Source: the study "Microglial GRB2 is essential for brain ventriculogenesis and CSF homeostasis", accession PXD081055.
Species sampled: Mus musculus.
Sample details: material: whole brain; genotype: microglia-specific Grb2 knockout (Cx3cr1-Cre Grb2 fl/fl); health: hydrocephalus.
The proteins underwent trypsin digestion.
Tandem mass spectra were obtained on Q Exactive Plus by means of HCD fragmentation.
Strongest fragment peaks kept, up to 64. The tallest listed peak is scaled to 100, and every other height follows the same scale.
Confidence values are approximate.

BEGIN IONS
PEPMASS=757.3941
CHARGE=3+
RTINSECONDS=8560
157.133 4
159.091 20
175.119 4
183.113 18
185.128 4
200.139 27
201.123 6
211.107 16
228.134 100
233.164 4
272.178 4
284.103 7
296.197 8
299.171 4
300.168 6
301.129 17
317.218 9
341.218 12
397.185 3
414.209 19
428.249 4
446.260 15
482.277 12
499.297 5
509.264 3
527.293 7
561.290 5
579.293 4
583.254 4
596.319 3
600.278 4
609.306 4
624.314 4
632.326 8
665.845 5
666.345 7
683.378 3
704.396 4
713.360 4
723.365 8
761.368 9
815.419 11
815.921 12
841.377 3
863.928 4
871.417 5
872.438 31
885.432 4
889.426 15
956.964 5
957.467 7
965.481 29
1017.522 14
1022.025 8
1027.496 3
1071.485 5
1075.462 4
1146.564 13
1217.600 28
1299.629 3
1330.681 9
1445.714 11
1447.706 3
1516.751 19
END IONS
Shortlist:
1. LNIWNIADIAEKQEADEGLK (very strong)
PTMs: none
Chemical formula: C100H160N26O34
Calculated monoisotopic mass: 2269.1590 Da
Mass error: +0.6 ppm
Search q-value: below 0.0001
Protein: WD repeat-containing protein 7 (Wdr7, Q920I9)
Position in protein: 353-372
Observed mass: 2269.160 Da
Annotated peaks:
- 157.133: internal-IA-CO
- 159.091: immonium W
- 185.128: internal-IA
- 200.139: a2
- 211.107: b2-NH3
- 228.134: b2
- 272.178: internal-IW-CO
- 299.171: internal-NIA
- 300.168: internal-IW
- 301.129: internal-WN
- 317.218: y3
- 341.218: b3
- 428.249: y4-H2O
- 446.260: y4
- 509.264: y9++
- 527.293: b4
- 561.290: y5
- 609.306: y11++
- 624.314: b5-NH3
- 632.326: y6
- 665.845: y12++
- 666.345: y12++ isotope
- 723.365: y13++
- 761.368: y7
- 815.419: y15++
- 815.921: y15++ isotope
- 863.928: y16-NH3++
- 871.417: y8-H2O
- 872.438: y16++
- 889.426: y8
- 956.964: y17-NH3++
- 957.467: y17-NH3++ isotope
- 965.481: y17++
- 1017.522: y9
- 1022.025: y18++
- 1146.564: y10
- 1217.600: y11
- 1330.681: y12
- 1445.714: y13
- 1516.751: y14